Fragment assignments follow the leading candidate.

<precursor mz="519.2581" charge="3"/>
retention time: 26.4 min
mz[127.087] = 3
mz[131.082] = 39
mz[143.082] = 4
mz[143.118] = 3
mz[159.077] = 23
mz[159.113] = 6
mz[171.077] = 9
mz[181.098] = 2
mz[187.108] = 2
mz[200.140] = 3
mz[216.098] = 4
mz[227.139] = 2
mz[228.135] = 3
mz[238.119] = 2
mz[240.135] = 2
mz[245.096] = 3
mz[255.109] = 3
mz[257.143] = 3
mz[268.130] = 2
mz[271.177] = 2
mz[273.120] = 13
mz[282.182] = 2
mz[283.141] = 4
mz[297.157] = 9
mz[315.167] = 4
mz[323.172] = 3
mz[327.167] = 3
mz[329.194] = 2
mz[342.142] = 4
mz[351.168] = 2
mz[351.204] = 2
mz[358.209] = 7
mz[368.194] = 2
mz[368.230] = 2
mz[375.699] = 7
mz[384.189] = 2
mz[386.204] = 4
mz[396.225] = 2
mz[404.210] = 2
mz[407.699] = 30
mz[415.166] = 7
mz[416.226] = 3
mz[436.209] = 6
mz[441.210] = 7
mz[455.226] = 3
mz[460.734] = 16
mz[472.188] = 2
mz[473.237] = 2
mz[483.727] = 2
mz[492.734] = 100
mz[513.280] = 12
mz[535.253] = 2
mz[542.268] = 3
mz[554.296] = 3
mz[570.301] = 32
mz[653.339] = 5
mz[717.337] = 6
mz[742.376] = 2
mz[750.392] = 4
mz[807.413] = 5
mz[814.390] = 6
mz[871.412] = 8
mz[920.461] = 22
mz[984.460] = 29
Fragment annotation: y3 (329.194); y4 (416.226); y5 (513.280); y5++ (257.143); y6 (570.301); y7 (717.337); y8 (814.390); y8++ (407.699); y9 (871.412); y9++ (436.209); y10 (984.460); y10++ (492.734); y11++ (542.268); b2 (159.077); b3 (216.098); b4 (273.120); b5 (386.204); b6 (473.237); b9 (742.376); y7-CH4SO (653.339); y8-CH4SO (750.392); y8-CH4SO++ (375.699); y9-CH4SO (807.413); y9-CH4SO++ (404.210); y10-CH4SO (920.461); y10-CH4SO++ (460.734); y10-H2O++ (483.727); b4-H2O (255.109); b5-H2O (368.194); b6-H2O (455.226); b7-H2O (554.296); a2 (131.082); a5 (358.209); int P[Oxidation]G-CO (143.082); int SV-CO (159.113); int P[Oxidation]G (171.077); int SV (187.108); int GGI (228.135); int PM[Oxidation] (245.096); int P[Oxidation]GP (268.130); int GGIS (315.167); int P[Oxidation]GPM[Oxidation] (415.166); int P[Oxidation]GPM[Oxidation]G (472.188)
Peptide: SAGGISVP[Oxidation]GPM[Oxidation]GPSGPR
ID confidence: 90%
Not ruled out: none close
Modifications: oxidation on P8 and oxidation on M11
Elemental formula: C64H106N20O23S
Mass error: +4.1 ppm
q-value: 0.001
Observed mass: 1554.752 Da

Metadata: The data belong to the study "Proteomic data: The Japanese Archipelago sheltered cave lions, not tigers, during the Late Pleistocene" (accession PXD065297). Large felid subfossils from the Japanese Archipelago, long assumed to be tigers, were examined by ancient DNA, palaeoproteomics and radiocarbon dating to resolve their identity. Palaeoproteomics checked ancient bone peptides for lion- or tiger-diagnostic variants, using reference proteomes generated from bones of a modern museum lion and tiger; these runs are the modern reference specimens. Experimental condition: organism: Panthera tigris; material: bone; setting: modern museum specimen; extract: ammonium bicarbonate extraction, trypsin digestion. Proteolysis: trypsin. Fragmentation by HCD; spectra measured on Orbitrap Exploris 480.